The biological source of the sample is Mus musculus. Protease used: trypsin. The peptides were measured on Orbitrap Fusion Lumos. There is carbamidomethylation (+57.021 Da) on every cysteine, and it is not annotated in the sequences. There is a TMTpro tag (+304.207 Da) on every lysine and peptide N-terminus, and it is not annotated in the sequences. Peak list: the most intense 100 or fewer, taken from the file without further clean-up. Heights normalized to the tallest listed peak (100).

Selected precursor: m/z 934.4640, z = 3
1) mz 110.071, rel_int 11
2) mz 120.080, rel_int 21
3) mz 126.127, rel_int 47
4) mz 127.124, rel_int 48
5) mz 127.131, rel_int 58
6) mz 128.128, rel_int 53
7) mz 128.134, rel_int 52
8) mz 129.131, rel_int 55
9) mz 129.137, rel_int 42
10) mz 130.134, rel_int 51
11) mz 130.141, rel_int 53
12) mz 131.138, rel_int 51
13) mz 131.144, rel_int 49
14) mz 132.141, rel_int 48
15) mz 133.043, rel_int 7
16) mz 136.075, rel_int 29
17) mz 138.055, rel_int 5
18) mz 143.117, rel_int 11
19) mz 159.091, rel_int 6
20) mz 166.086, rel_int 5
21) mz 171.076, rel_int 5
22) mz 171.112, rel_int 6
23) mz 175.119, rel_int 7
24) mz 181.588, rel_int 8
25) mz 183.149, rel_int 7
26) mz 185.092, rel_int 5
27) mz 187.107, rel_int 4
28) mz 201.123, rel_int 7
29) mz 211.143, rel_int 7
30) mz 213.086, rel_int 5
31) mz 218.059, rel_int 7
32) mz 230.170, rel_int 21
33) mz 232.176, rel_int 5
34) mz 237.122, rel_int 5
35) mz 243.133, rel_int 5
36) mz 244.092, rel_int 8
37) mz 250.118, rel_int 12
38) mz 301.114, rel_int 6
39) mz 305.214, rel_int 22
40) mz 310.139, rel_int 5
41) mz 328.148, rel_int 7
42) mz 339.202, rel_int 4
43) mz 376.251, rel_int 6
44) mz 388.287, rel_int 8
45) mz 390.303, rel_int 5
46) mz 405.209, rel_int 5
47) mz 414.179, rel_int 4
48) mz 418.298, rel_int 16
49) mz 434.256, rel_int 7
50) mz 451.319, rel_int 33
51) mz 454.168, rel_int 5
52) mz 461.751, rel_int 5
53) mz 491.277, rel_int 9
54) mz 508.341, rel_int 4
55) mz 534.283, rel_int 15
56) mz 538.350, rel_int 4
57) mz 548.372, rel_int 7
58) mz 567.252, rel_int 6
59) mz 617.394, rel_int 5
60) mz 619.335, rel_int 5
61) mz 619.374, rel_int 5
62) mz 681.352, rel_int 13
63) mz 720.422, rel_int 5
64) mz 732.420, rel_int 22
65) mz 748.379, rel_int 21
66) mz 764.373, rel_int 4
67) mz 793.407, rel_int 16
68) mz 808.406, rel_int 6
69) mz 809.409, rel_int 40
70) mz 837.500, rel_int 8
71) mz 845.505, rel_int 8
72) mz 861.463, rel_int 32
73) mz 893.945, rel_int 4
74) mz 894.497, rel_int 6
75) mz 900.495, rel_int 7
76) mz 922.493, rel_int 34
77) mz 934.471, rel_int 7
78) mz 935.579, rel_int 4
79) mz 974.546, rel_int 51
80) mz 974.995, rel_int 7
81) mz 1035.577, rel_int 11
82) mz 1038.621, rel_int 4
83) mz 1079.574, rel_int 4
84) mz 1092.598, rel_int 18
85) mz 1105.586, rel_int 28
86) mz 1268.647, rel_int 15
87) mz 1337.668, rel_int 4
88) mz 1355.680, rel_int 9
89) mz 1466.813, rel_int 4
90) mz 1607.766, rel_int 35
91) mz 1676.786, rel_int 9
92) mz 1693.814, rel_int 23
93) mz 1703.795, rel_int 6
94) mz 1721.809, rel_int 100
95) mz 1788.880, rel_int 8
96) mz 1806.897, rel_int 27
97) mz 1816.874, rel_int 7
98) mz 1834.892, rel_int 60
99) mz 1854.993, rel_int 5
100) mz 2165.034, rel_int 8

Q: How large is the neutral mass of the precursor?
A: 2800.370 Da, the result of (m/z minus 1.00728) times 3.

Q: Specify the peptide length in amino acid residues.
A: 22 residues long.

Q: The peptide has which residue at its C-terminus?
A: F (phenylalanine).

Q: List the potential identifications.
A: ADQELLMYSHDNIICGITSVAF - near certain, 99%

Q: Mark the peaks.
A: Imm-H = 110.071, Imm-F = 120.080, tag reporter = 126.127, tag reporter = 127.124, tag reporter = 127.131, tag reporter = 128.128, tag reporter = 128.134, tag reporter = 129.131, tag reporter = 129.137, tag reporter = 130.134, tag reporter = 130.141, tag reporter = 131.138, tag reporter = 131.144, tag reporter = 132.141, Imm-C(cam) = 133.043, Imm-Y = 136.075, internal GI-CO = 143.117, y1+ = 166.086, internal GI = 171.112, internal SV = 187.107, internal CG = 218.059, y2+ = 237.122, internal EL = 243.133, internal DQ = 244.092, intact tag = 305.214, b1+ = 376.251, y4-H2O+ = 405.209, internal SHDN = 454.168, b2+ = 491.277, b3+ = 619.335, b4+ = 748.379, b5+ = 861.463, b6+ = 974.546, b7+ = 1105.586, b8+ = 1268.647, b9-H2O+ = 1337.668, b9+ = 1355.680, b11+ = 1607.766, a12+ = 1693.814, b12-H2O+ = 1703.795, b12+ = 1721.809, a13+ = 1806.897, b13-H2O+ = 1816.874, b13+ = 1834.892, b16+ = 2165.034

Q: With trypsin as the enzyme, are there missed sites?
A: None were missed.

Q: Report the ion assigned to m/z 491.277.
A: The ion at m/z 491.277 is b2+, corresponding to the first 2 residues (AD), charge 1+.

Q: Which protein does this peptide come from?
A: Guanine nucleotide-binding protein G(I)/G(S)/G(T) subunit beta-2 (Gnb2, P62880), residues 257 to 278.

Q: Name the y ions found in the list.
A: y1 and y2.